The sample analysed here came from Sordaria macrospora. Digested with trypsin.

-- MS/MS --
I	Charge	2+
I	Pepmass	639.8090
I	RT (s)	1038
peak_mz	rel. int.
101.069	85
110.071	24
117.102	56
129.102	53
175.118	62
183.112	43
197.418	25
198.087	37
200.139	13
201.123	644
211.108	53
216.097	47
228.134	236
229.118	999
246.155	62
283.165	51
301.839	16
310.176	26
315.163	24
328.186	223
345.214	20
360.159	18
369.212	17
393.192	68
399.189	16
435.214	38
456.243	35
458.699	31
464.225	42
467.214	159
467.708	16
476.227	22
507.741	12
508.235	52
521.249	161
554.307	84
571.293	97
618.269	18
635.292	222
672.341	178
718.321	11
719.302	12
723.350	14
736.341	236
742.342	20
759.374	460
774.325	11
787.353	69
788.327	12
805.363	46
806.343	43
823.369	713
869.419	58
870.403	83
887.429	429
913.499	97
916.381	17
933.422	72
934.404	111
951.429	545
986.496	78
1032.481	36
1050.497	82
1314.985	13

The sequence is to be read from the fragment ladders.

Precursor at m/z 639.8090 and 2+, hence neutral mass 1277.603 Da.

From the C-terminus, the y series, with water plus one proton (19.018) as its origin:
y1 175.118: +156.100 = R
y2 246.155: +71.037 = A
y3 393.192: +147.037 = M(+15.99)
y4 464.225: +71.033 = A
y5 521.249: +57.024 = G
y6 635.292: +114.043 = N
y7 736.341: +101.049 = T
y8 823.369: +87.028 = S
y9 951.429: +128.060 = Q
y10 1050.497: +99.068 = V
Last y ion to MH+: 228.11 = tentatively D + L/I, or E + V, order unknown

b-ion ladder, read starting at the N-terminus, from a single proton (1.007):
b2 229.118: +228.111 = tentatively D + L/I, or E + V, or M + P, order unknown
b3 328.186: +99.068 = V
b4 456.243: +128.057 = Q

These steps get as far as [gap 228.111]VQSTNGAM(+15.99)AR, leaving the gaps open.

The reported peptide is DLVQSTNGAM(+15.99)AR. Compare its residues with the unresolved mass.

DL accounts for the 228.111 gap (calc. 228.111).
The peptide's calculated mass is 1277.603 Da.

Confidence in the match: near certain
Fragment ions:
imm. Q: 101.069
y1: 175.118
int QS-H2O: 198.087
int VQ-CO: 200.139
a2: 201.123
b2-H2O: 211.108
int QS: 216.097
int VQ: 228.134
b2: 229.118
y2: 246.155
b3-H2O: 310.176
int VQS: 315.163
b3: 328.186
y7-NH3²⁺: 360.159
y3: 393.192
b4: 456.243
y4: 464.225
y9-H2O²⁺: 467.214
y9-NH3²⁺: 467.708
y5: 521.249
y6-CH4SO: 571.293
y6-NH3: 618.269
y6: 635.292
y7-CH4SO: 672.341
y7-H2O: 718.321
y7: 736.341
y8-CH4SO: 759.374
y8-H2O: 805.363
y8-NH3: 806.343
y8: 823.369
y9-CH4SO: 887.429
y9-H2O: 933.422
y9-NH3: 934.404
y9: 951.429
y10-CH4SO: 986.496
y10-H2O: 1032.481
y10: 1050.497